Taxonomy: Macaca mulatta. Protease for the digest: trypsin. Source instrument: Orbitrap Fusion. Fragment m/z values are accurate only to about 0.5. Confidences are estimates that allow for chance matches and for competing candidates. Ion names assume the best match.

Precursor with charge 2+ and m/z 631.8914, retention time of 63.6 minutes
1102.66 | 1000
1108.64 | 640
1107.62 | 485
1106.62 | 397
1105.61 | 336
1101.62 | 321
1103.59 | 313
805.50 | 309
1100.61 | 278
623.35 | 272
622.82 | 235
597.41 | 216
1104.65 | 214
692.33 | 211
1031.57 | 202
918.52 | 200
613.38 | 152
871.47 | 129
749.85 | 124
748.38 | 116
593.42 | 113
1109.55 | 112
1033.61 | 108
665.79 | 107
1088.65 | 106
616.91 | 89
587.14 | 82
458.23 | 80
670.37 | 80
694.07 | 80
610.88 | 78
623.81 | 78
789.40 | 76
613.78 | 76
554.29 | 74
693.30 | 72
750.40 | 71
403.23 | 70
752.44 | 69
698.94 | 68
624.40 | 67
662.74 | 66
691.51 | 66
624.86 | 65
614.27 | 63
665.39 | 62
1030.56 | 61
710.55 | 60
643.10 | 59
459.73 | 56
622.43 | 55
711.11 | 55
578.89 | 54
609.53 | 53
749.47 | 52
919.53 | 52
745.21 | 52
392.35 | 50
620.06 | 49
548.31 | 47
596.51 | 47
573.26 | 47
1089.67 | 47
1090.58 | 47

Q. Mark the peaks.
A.
| m/z | ion |
|---|---|
| 392.35 | b_1+ |
| 458.23 | y_4+ |
| 554.29 | y_5-NH3+ |
| 593.42 | b_3+ |
| 622.82 | prec-H2O++ |
| 670.37 | y_6+ |
| 692.33 | b_4+ |
| 693.30 | b_4+ iso1 |
| 805.50 | b_5+ |
| 871.47 | y_8+ |
| 918.52 | b_6+ |
| 919.53 | b_6+ iso1 |
| 1031.57 | b_7+ |
| 1088.65 | b_8+ |
| 1089.67 | b_8+ iso1 |

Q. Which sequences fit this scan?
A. [+304.2071]-SNSVILLGR
Match confidence: 99%
Other candidates: none in contention

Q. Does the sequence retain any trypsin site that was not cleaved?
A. Zero.

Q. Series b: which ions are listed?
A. b1, b3, b4, b5, b6, b7 and b8.